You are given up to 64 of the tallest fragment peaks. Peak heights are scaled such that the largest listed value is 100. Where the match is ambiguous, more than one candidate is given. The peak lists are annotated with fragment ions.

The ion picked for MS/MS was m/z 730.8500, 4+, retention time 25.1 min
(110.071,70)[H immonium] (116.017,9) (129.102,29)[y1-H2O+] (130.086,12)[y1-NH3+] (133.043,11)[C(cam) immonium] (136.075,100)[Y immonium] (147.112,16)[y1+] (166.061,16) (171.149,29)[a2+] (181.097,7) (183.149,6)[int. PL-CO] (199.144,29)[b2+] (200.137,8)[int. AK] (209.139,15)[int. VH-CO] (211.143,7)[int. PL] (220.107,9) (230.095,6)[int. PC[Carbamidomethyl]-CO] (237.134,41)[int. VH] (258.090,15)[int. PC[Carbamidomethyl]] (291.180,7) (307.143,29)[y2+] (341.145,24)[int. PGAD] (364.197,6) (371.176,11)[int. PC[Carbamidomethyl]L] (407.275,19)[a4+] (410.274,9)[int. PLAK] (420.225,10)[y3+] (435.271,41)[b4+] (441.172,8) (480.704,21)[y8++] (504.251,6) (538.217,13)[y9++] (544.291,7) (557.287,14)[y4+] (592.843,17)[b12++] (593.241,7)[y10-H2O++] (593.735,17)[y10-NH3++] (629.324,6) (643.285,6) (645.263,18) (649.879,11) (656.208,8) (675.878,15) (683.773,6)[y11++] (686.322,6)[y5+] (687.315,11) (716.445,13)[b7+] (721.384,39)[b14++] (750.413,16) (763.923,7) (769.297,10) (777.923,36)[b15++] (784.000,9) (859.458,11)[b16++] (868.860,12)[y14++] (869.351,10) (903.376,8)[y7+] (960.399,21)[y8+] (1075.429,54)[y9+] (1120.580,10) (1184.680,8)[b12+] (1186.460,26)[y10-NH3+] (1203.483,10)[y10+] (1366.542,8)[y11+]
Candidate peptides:
- VVVHPLAKPGADPC[Carbamidomethyl]LYQN[Deamidated]GGC[Carbamidomethyl]EHIC[Carbamidomethyl]K, high, 99%
Modified residues: carbamidomethylation on C14, deamidation on N18, carbamidomethylation on C21 and carbamidomethylation on C25
Intensity explained: 81%
Backbone bonds with an ion: 15 of 25
Organism: Homo sapiens
Order not fixed by the main ion series: V3-H4, P5-A7, K8-D12, P13-C14, G20-C21

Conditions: The sample analysed here came from Homo sapiens. The sample: material: urine; clinical group: healthy; extract: protein fraction (ultrafiltration retentate, digested); fraction: fraction 7-9; method: LC-MS/MS, Q Exactive. Fragmentation was done with HCD.